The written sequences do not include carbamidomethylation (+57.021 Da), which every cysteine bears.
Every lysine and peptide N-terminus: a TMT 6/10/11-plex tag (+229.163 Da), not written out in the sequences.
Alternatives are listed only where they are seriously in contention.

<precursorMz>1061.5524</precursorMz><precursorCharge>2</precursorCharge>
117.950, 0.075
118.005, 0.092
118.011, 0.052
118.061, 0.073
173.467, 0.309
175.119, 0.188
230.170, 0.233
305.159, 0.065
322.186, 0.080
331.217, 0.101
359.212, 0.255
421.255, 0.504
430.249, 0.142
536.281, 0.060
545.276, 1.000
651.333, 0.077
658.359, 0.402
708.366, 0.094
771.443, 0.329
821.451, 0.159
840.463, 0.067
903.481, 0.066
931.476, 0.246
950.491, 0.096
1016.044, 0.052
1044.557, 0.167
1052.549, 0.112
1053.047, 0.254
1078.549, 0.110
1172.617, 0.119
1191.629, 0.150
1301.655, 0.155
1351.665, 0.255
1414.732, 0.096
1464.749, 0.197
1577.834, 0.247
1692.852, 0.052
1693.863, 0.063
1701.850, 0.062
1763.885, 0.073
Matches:
1. EADILCLQEIATDVFR (prob. 99%)
Modifications: only the fixed ones
Chemical formula: C90[13C]4H153N22[15N]O30S
Calculated mass: 2121.0979 Da
Intensity explained: 88%
Backbone bonds with an ion: 14 of 15
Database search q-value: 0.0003
Species: Chaetomium thermophilum
Measured neutral mass: 2121.090 Da
Stretches of unproven order: A11-T12
Annotation: 545.28 [b3]; 421.26 [y3]; 658.36 [b4]; 771.44 [b5]; 359.21 [b1]; 1351.67 [y11]; 1053.05 [parent-NH3++]; 1577.83 [y13]; 931.48 [b6]; 230.17 [intact tag]; 1464.75 [y12]; 175.12 [y1]; 1044.56 [b7]; 821.45 [y7]; 1301.66 [b9]; 1191.63 [y10]; 430.25 [b2]; 1172.62 [b8]; 1052.55 [parent-H2O++]; 1078.55 [y9]; 331.22 [a1]; 950.49 [y8]; 1414.73 [b10]; 708.37 [y6]; 322.19 [y2]; 1763.89 [y15]; 903.48 [a6]; 305.16 [y2-NH3]; 1693.86 [y14 13C]; 1701.85 [b13]; 536.28 [y4]; 1692.85 [y14]

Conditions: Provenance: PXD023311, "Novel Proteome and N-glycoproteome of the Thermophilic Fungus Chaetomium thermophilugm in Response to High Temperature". organism=Thermochaetoides thermophila. Mycelium ground in liquid nitrogen, phenol extraction, trypsin digestion, TMT-10plex labelling, high-pH reversed-phase fractionation; HILIC glycopeptide enrichment with PNGase F deglycosylation; nanoLC-MS/MS data-dependent acquisition on Orbitrap. The sample: strain: CGMCC 3.17990; material: mycelium; medium: CCM medium; time: 3 days growth; temperature: 30, 50 and 55 °C mixed in one TMT set; fraction: 17. Enzyme: trypsin. For these measurements the instrument was Q Exactive Plus and fragmentation was done by HCD.